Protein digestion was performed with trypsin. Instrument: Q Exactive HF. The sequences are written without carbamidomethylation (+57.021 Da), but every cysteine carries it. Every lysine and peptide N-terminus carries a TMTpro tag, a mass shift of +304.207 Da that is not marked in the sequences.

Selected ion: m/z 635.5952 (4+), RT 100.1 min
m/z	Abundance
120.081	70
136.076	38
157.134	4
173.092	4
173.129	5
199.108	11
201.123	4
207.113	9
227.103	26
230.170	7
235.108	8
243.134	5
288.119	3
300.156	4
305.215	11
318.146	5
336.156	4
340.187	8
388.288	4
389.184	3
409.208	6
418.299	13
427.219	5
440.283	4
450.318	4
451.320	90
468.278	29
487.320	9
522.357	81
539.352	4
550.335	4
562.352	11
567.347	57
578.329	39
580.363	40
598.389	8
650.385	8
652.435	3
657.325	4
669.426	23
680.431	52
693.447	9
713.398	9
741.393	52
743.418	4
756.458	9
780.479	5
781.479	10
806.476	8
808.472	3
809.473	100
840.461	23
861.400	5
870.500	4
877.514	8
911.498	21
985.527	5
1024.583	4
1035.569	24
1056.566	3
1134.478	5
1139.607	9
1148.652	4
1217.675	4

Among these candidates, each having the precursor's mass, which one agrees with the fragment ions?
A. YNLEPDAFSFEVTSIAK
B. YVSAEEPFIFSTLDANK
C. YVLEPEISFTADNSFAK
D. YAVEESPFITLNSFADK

Candidate C.

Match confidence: very high
Annotated peaks: 451.32 is y1, 522.36 is y2, 669.43 is y3, 756.46 is y4, 870.50 is y5, 985.53 is y6, 1056.57 is y7, 468.28 is b1, 567.35 is b2, 680.43 is b3, 809.47 is b4, 1035.57 is b6, 1148.65 is b7, 1139.61 is y8-18, 1217.68 is b8-18, 440.28 is a1, 539.35 is a2, 652.44 is a3, 781.48 is a4, 173.09 is internal TA, 173.13 is internal IS-28, 199.11 is internal EP-28, 201.12 is internal IS, 207.11 is internal SF-28, 227.10 is internal EP, 235.11 is internal SF, 243.13 is internal LE, 288.12 is internal TAD, 318.15 is internal SFT-18, 336.16 is internal SFT, 340.19 is internal LEP, 427.22 is internal PEIS, 120.08 is immonium F, 136.08 is immonium Y, 305.22 is intact tag